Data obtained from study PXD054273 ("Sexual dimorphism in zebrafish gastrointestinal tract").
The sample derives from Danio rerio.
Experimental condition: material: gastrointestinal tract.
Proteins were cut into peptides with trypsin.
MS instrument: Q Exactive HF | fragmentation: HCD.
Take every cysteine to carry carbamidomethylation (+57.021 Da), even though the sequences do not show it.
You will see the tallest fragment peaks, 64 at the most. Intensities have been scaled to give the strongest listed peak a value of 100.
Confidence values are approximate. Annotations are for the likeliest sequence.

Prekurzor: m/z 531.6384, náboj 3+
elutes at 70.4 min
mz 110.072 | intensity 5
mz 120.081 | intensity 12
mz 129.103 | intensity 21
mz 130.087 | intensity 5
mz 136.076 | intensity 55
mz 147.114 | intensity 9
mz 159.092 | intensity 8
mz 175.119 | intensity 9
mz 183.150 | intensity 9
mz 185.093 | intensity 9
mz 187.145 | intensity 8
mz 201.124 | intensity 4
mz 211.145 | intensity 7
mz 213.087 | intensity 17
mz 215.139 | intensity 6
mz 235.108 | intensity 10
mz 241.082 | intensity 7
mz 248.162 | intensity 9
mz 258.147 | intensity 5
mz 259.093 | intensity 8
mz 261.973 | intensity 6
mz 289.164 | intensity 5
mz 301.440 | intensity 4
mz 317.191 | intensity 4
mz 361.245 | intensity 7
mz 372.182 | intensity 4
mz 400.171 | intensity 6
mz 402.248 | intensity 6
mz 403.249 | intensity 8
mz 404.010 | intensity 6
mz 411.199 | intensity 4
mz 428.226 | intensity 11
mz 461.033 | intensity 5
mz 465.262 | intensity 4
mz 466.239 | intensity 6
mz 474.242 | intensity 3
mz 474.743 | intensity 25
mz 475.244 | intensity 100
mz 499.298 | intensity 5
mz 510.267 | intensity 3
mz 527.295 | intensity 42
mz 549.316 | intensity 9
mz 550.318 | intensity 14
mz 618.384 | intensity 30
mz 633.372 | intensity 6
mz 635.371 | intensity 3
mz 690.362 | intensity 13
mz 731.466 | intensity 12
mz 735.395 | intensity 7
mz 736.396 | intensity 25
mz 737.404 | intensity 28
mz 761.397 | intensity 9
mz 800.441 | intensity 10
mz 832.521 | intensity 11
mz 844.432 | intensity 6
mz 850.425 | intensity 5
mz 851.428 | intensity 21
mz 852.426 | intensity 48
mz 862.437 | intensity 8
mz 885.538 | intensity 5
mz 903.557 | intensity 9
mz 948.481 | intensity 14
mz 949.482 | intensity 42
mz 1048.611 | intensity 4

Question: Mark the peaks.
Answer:
147.11	y1
248.16	y2
361.25	y3
618.38	y6
731.47	y7
832.52	y8
903.56	y9
428.23	b5
527.30	b6
690.36	b7
761.40	b8
862.44	b9
129.10	y1-H2O
130.09	y1-NH3
885.54	y9-H2O
1048.61	y10-H2O
411.20	b5-NH3
510.27	b6-NH3
844.43	b9-H2O
499.30	a6
258.15	int LSG
136.08	imm(Y)

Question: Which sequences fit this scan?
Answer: KGGGQVYATLSGLLTK
Reliability: high

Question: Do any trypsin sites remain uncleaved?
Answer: Yes, 1; the enzyme did not cut after K1.

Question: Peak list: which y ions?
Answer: y1, y2, y3, y6, y7, y8 and y9.

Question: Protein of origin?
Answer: Proteasome subunit beta (psmb9a, Q9PUS3), residues 125 to 140.

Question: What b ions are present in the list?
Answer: b5, b6, b7, b8 and b9.